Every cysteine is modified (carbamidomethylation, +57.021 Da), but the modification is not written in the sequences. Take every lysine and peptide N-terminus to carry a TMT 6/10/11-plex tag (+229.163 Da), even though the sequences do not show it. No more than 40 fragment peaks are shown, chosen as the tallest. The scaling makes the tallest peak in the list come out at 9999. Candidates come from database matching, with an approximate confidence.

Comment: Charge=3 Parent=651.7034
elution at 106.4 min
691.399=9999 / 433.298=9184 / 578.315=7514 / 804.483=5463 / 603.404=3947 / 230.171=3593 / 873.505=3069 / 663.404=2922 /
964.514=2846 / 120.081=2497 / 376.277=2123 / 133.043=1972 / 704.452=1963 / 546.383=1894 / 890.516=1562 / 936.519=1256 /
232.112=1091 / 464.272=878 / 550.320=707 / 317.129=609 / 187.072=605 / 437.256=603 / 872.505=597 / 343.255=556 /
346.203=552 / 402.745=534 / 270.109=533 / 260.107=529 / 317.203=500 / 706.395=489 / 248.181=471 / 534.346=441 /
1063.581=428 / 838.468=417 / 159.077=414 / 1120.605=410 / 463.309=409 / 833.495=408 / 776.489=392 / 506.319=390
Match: SFNILCVGETGIGK - confident
Modifications: only the fixed ones
Mass error: +3.9 ppm
Matched intensity: 89%
Cleavages seen: 13 of 13
Peptide ends: one end was not made by the enzyme
Stretches of unproven order: none
What each peak is:
691.399: b4
433.298: y2
578.315: b3
804.483: b5
603.404: y4
230.171: cleaved tag
663.404: a4
964.514: b6
120.081: Imm-F
376.277: y1
133.043: Imm-C(cam)
704.452: y5
546.383: y3
890.516: y7
936.519: a6
232.112: internal CV-CO
464.272: b2
550.320: a3
317.129: internal CVG
187.072: internal GE
872.505: y7-H2O
260.107: internal CV
317.203: b1
1063.581: b7
159.077: internal TG
1120.605: b8
833.495: y6
776.489: a5

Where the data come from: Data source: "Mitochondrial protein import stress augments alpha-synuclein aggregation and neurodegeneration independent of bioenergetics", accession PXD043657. Sample from Mus musculus. Experimental condition: material: spinal cord, Triton X-100 insoluble fraction; extract: 0.5% Triton X-100 insoluble fraction. Digestion protease: trypsin. MS used: Orbitrap Fusion Lumos.